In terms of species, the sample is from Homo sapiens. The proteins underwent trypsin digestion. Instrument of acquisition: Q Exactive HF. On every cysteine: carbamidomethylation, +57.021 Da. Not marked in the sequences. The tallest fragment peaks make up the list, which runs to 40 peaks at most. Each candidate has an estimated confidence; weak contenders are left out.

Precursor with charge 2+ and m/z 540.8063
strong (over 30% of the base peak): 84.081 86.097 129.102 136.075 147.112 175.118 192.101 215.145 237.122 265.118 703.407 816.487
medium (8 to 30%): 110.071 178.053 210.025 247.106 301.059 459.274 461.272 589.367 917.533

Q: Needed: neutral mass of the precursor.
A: 1079.598 Da, i.e. (m/z − 1.00728) × 2.

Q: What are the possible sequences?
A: YTLNKNSLK, 99%

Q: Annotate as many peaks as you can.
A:
y1: 147.112
y4: 461.272
y5: 589.367
y6: 703.407
y7: 816.487
y8: 917.533
y8(2+): 459.274
b2: 265.118
y1-H2O: 129.102
b2-H2O: 247.106
a2: 237.122
imm K-NH3: 84.081
imm L/I: 86.097
imm Y: 136.075